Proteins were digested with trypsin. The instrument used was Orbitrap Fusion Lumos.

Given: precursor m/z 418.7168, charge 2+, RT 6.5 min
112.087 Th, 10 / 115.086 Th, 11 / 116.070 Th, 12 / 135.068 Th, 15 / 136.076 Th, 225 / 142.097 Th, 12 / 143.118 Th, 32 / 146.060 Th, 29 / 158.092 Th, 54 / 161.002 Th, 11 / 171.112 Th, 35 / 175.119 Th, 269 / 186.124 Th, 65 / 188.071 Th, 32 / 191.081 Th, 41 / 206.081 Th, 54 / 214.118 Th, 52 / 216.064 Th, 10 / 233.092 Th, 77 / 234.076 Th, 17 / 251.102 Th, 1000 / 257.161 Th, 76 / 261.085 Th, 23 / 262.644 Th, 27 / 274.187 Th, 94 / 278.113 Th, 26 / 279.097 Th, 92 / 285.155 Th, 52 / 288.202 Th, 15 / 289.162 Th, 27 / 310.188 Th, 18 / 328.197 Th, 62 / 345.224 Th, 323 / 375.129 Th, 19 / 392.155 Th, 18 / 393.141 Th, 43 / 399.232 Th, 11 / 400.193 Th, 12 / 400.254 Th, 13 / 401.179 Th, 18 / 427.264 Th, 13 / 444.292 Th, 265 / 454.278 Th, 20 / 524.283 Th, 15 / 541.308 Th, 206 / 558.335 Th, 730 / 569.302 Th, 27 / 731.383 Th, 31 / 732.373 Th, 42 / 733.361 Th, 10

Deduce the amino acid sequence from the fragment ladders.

The precursor is at m/z 418.7168, its charge is 2+, and its neutral mass is 835.419 Da.

y ladder from the C-terminus, baseline water + proton = 19.018:
y1 175.119: +156.101 = R
y2 274.187: +99.068 = V
y3 345.224: +71.037 = A
y4 444.292: +99.068 = V
y5 558.335: +114.043 = N
Subtract the last y ion from the whole peptide (MH+): 278.09 = a mass that would fit D + Y, or F + M, or M + M(+15.99)

For the b series, read from the N-terminus and start from a proton (1.007):
b2 279.097: +278.090 = a mass that would fit D + Y, or F + M, or M + M(+15.99)
b3 393.141: +114.044 = N

What the steps support is (278.090 Da)NVAVR; they leave the rest open.

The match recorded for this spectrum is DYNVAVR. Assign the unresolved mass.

278.090: DY, 278.090 by calculation
Whole peptide: calculated 835.419 Da, measured 835.419.

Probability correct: 0.99
Peak annotations:
  175.119 y1
  274.187 y2
  345.224 y3
  444.292 y4
  558.335 y5
  279.097 b2
  393.141 b3
  158.092 y1-NH3
  257.161 y2-NH3
  328.197 y3-NH3
  427.264 y4-NH3
  541.308 y5-NH3
  261.085 b2-H2O
  375.129 b3-H2O
  251.102 a2
  143.118 internal VA-CO
  171.112 internal VA
  186.124 internal NV-CO
  214.118 internal NV
  278.113 internal YN
  285.155 internal NVA
  112.087 imm(R-NH3)
  136.076 imm(Y)